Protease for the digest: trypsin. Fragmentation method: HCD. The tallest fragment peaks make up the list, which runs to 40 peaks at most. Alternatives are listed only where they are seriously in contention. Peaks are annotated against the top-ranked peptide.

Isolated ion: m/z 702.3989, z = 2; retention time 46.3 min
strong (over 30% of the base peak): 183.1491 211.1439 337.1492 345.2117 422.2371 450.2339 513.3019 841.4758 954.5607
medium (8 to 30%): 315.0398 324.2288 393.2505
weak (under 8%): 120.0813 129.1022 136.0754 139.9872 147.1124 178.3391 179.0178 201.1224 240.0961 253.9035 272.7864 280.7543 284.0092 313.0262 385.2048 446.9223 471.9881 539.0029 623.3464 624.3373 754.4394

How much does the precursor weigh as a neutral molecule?
The expression (m/z − 1.00728) × 2 evaluates to 1402.783 Da.

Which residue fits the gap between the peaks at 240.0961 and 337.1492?
Observed 97.0531, residue mass 97.0528, matched to proline (P).

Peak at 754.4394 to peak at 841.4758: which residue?
The separation is 87.0364, consistent with serine (S) at residue mass 87.0320.

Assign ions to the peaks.
y1-H2O 129.10
y1 147.11
internal-PI-CO 183.15
internal-IS 201.12
internal-PI 211.14
b2 240.10
internal-PII 324.23
b3 337.15
y3 345.21
a4 422.24
b4 450.23
y5 513.30
y6-H2O 623.35
y6-NH3 624.34
y7 754.44
y8 841.48
y9 954.56

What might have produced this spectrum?
[-17.0265]-QQPIISLQPAPTK (99%)